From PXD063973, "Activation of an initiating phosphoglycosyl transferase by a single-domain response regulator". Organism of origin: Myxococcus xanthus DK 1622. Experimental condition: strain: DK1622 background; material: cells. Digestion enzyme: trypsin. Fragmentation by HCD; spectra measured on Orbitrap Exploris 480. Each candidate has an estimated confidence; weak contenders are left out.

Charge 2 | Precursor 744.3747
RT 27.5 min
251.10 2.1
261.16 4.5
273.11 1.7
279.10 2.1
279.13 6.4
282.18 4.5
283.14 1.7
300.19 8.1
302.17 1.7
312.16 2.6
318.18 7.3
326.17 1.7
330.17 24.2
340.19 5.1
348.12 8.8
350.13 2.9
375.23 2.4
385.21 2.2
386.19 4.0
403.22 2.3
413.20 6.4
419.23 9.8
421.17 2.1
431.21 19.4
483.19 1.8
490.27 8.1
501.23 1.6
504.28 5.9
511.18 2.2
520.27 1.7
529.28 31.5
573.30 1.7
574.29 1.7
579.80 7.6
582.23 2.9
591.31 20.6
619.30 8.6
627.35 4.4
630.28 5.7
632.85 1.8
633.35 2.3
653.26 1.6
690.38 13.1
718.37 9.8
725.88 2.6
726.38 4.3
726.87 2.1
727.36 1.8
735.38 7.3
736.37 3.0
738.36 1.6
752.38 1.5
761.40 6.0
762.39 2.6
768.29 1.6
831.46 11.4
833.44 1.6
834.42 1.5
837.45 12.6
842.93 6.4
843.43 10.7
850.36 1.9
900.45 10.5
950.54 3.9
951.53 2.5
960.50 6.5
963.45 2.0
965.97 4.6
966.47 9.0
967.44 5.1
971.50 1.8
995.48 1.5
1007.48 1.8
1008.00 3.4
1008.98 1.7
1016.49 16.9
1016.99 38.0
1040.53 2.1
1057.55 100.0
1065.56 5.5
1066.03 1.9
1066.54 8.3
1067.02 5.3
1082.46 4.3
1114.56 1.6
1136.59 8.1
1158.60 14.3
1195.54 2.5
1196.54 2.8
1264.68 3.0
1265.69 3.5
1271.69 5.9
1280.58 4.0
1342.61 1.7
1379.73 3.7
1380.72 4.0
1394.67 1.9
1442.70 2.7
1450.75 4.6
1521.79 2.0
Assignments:
ion	m/z
a3	302.17
b3-H2O	312.16
b3	330.17
PEL internal	340.19
y3	375.23
a4	403.22
b4-H2O	413.20
b4	431.21
y4	504.28
y9-H2O^2	520.27
y9^2	529.28
y10^2	579.80
y5	619.30
y11-H2O^2	627.35
y6	718.37
precursor-H2O^2	735.38
b7-H2O	752.38
y7	831.46
y8	960.50
y9-NH3	1040.53
y9	1057.55
y10	1158.60
y11	1271.69
Interpretation: SELTPELVDESLR, 90%
Mods: none | Molecular formula: C63H106N16O25 | Intensity explained: 43% | Source protein: Signal recognition particle protein (ffh, Q1D2W0) | Protein positions: 20-32 | Protein's organism: Myxococcus xanthus | Residues the ladder does not order: S1-E2, S11-R13